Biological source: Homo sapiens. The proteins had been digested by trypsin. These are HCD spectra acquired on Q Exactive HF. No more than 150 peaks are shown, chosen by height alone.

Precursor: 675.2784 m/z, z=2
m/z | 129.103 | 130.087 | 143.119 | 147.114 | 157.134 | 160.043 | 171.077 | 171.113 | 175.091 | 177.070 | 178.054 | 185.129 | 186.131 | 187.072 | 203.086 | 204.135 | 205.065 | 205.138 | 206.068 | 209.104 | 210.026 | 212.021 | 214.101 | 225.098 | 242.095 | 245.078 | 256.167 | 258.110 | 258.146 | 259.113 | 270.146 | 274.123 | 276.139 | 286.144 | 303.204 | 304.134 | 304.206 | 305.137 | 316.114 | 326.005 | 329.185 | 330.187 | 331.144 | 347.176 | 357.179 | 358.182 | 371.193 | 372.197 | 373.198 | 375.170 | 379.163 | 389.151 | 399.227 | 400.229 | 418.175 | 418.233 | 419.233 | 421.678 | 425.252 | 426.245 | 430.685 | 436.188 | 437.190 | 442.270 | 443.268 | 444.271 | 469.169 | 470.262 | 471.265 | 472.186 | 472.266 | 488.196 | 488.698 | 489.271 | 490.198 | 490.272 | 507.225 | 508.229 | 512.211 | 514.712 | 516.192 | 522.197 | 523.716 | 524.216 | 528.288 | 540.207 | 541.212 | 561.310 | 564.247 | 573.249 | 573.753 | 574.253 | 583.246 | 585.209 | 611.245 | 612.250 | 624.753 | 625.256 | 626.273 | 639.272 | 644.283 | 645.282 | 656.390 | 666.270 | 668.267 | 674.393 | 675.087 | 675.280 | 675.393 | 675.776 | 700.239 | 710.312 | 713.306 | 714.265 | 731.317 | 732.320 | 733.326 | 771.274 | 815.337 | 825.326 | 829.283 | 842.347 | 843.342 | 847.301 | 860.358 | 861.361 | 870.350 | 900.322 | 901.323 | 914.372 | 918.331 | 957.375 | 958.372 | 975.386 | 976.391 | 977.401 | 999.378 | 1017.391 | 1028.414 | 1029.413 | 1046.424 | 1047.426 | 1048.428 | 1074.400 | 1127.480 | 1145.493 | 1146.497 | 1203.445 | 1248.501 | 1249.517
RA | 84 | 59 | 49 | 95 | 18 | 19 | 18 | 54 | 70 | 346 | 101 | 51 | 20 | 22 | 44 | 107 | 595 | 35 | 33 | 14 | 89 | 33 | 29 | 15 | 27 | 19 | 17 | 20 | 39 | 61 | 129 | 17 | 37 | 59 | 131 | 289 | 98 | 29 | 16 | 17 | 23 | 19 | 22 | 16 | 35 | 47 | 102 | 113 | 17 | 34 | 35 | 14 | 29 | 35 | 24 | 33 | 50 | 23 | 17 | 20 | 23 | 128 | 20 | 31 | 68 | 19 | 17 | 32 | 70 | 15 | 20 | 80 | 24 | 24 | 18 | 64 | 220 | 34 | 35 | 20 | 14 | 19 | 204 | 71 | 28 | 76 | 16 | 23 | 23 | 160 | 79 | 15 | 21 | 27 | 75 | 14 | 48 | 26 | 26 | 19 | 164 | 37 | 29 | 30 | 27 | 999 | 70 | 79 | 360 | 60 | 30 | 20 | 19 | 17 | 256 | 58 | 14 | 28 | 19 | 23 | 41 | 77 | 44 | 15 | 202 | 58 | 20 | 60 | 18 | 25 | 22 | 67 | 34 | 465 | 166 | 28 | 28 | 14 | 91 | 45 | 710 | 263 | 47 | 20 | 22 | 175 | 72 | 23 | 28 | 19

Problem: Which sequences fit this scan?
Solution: TCVADESHAGCEK [99%]

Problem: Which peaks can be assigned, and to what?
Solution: y10 at 1046.424, b2 at 205.065, y9 at 975.386, a2 at 177.070, b3 at 304.134, y10 13C at 1047.426, y7 at 731.317, y5 at 507.225, y10 2+ at 523.716, y8 at 860.358, y11 at 1145.493, y9 13C at 976.391, y6 at 644.283, y11 2+ at 573.249, y4 at 436.188, y1 at 147.114, y10-H2O at 1028.414, y1-H2O at 129.103, y9 2+ at 488.196, precursor 2+ at 675.280, y11 2+ 13C at 573.753, y8-H2O at 842.347, y11 13C at 1146.497, y10 2+ 13C at 524.216, CV-CO internal at 175.091, y9-H2O at 957.375, precursor 2+ 13C at 675.776, y1-NH3 at 130.087, y7 13C at 732.320, y8 13C at 861.361, VA internal at 171.113, VA-CO internal at 143.119, y12 2+ at 624.753, y10 13C2 at 1048.428, y10-H2O 13C at 1029.413, CV internal at 203.086, y2-H2O at 258.146, y6 13C at 645.282, a3 at 276.139, y3 at 379.163, b4 at 375.170, y5 13C at 508.229, y9-H2O 13C at 958.372, b2 13C at 206.068, precursor-H2O 2+ at 666.270, b3 13C at 305.137, y9 13C2 at 977.401, y12 at 1248.501, y12 2+ 13C at 625.256, y6-H2O at 626.273, b9 at 914.372, y4-H2O at 418.175, y9 2+ 13C at 488.698, b8-H2O at 825.326, b12 at 1203.445, y8-H2O 2+ at 421.678, y11-H2O 2+ at 564.247, y8 2+ at 430.685, AD internal at 187.072, y11-H2O at 1127.480, y4 13C at 437.190, b11 at 1074.400, y10-H2O 2+ at 514.712, DE internal at 245.078, y7-H2O at 713.306, b5 at 490.198, DESH internal at 469.169, CVA internal at 274.123, a4 at 347.176, ADE internal at 316.114, y11 2+ 13C2 at 574.253, SH internal at 225.098, b5-H2O at 472.186, y7 13C2 at 733.326, CVAD internal at 389.151, HA internal at 209.104

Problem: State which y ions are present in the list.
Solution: y1, y3, y4, y5, y6, y7, y8, y9, y10, y11 and y12.